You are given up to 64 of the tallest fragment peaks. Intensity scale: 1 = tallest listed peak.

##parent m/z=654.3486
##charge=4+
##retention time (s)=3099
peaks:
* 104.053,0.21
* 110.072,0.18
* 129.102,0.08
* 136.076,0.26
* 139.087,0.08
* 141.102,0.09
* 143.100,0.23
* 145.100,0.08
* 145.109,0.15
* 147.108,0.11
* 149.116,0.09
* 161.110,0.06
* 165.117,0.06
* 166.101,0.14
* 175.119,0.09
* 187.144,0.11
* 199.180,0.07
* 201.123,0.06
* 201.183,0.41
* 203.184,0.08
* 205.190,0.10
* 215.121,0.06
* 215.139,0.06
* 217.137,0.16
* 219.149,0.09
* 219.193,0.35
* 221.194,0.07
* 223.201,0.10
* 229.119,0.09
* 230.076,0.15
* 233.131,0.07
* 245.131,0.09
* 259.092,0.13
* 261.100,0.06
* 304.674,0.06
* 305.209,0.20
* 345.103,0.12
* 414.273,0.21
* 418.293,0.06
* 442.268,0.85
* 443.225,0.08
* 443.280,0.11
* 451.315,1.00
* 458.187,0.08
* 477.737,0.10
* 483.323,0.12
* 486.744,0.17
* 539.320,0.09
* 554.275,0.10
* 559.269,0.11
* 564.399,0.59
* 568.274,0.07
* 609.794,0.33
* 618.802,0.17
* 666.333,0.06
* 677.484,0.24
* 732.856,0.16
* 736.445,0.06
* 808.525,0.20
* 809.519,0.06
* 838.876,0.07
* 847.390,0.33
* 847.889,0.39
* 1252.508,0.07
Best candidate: [iTRAQ8plex]-HPS[Dehydrated]YNSYTLDNDIMLIK[iTRAQ8plex] - 85%
Formula: C104[13C]14H184N28[15N]2O34S
Monoisotopic mass: 2613.3722 Da
Precursor error: -2.7 ppm
Intensity explained: 67%
Protein: trypsin (A0A219KP13)
Position in protein: 89-105
Taxon: Ctenopharyngodon idella
Observed mass: 2613.365 Da
Order not shown by the fragments: Y4-N5, L9-D10, N11-D12
Fragment matches:
451.32 → y1 +K[iTRAQ8plex]
564.40 → y2 +I
677.48 → y3 +L
808.53 → y4 +M
442.27 → b1 +[iTRAQ8plex]-H
539.32 → b2 +P
304.67 → b3(2+) +S[Dehydrated]
443.23 → b5(2+) +YN
486.74 → b6(2+) +S
568.27 → b7(2+) +Y
618.80 → b8(2+) +T
732.86 → b10(2+) +LD
847.39 → b12(2+) +ND
477.74 → b6-H2O(2+)
559.27 → b7-H2O(2+)
609.79 → b8-H2O(2+)
666.33 → b9-H2O(2+)
838.88 → b12-NH3(2+)
414.27 → a1
187.14 → TL-CO internal
201.12 → LD-CO internal
215.14 → TL internal
217.14 → IM-CO internal
229.12 → LD internal
230.08 → DN internal
245.13 → IM internal
345.10 → DND internal
458.19 → LDND internal
104.05 → Imm-M
110.07 → Imm-H
136.08 → Imm-Y
305.21 → cleaved tag
847.89 → b12(2+) M+1

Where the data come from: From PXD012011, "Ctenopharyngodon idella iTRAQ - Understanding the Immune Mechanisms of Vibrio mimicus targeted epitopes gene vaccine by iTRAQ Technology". Origin (species): Ctenopharyngodon idella. The sample was digested using trypsin. The spectra were recorded on Q Exactive.